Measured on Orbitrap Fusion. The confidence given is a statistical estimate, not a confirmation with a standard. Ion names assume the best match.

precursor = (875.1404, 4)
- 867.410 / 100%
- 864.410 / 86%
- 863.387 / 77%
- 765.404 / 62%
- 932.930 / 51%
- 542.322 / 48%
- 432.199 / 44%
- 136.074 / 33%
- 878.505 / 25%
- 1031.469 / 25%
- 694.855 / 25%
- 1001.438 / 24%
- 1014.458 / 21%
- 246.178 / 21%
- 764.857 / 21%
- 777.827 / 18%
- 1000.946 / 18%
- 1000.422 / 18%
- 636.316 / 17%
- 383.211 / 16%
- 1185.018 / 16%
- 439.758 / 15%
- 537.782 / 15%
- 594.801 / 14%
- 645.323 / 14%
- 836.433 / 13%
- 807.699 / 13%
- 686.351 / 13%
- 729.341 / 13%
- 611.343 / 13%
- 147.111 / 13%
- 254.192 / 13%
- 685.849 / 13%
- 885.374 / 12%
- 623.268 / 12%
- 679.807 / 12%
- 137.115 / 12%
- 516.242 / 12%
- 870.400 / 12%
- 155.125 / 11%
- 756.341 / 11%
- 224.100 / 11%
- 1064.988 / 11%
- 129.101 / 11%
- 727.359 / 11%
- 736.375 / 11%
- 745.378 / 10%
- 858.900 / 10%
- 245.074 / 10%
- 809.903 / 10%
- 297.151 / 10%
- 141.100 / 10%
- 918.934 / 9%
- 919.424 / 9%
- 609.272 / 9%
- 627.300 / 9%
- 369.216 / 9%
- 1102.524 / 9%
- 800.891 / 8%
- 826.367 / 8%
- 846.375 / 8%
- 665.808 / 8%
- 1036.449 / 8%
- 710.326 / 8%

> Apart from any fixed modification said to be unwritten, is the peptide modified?
The answer is yes: phosphorylation on S22 and phosphorylation on S27.

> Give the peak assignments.
y1-H2O: 129.10
immonium Y: 136.07
y1: 147.11
internal-ED: 245.07
y2: 246.18
internal-PAQ: 297.15
y8-H3PO4^2+: 383.21
y8^2+: 432.20
y10^2+: 516.24
b10^2+: 537.78
y5: 542.32
b11^2+: 594.80
y6-H3PO4: 611.34
b12-H2O^2+: 636.32
b12^2+: 645.32
b13-H2O^2+: 685.85
b13-NH3^2+: 686.35
b13^2+: 694.86
b19^3+: 710.33
b7: 727.36
b14-H2O^2+: 736.38
b14^2+: 745.38
y8-H3PO4: 765.40
b15-H2O^2+: 800.89
b15^2+: 809.90
a8: 836.43
y8-NH3: 846.38
b16-NH3^2+: 858.90
y8: 863.39
b8: 864.41
b16^2+: 867.41
b17^2+: 932.93
b18^2+: 1014.46
y10: 1031.47
b19^2+: 1064.99
b22-H3PO4^2+: 1185.02

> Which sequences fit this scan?
SRPEAVSHPLNTVTEDMYTNGS(+79.97)PAPGS(+79.97)PAQVK
Assignment confidence: 98%

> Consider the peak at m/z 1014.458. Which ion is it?
That's b18^2+ at m/z 1014.458, in other words the first 18 residues (SRPEAVSHPLNTVTEDMY), charge 2+.

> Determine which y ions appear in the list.
y1, y2, y5, y8 and y10.

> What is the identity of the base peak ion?
m/z: 867.410 | Ion: b16^2+ | Description: the first 16 residues (SRPEAVSHPLNTVTED), charge 2+

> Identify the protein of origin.
55 kDa erythrocyte membrane protein (MPP1, Q00013), residues 31 to 62.